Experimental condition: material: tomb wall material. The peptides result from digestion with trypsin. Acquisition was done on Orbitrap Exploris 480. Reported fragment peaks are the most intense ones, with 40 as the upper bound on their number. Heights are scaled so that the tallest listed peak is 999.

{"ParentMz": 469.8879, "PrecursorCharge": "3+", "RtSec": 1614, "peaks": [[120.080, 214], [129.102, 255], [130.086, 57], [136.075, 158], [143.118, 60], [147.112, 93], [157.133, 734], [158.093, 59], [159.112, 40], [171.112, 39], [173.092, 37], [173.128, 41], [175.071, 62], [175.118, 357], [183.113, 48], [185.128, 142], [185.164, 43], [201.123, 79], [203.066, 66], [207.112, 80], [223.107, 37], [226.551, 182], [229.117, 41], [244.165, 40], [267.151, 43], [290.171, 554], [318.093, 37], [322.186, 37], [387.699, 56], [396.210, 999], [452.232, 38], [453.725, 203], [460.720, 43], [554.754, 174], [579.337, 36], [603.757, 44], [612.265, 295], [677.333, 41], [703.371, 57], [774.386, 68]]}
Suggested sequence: ALDSDDPDFRTR (99%)
Modified residues: none | Molecular formula: C58H90N18O23 | Explained intensity: 75% | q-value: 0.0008 | Precursor neutral mass: 1406.642 Da
Peak identities: 175.12 (y1), 579.34 (y4), 290.17 (y4^2+), 396.21 (y6^2+), 453.73 (y7^2+), 554.75 (y9^2+), 612.27 (y10^2+), 185.13 (b2), 158.09 (y1-NH3), 677.33 (y5-NH3), 774.39 (y6-NH3), 387.70 (y6-NH3^2+), 603.76 (y10-NH3^2+), 157.13 (a2), 175.07 (int. DS-CO), 201.12 (int. LD-CO), 203.07 (int. DS), 229.12 (int. LD), 318.09 (int. DSD), 120.08 (imm(F))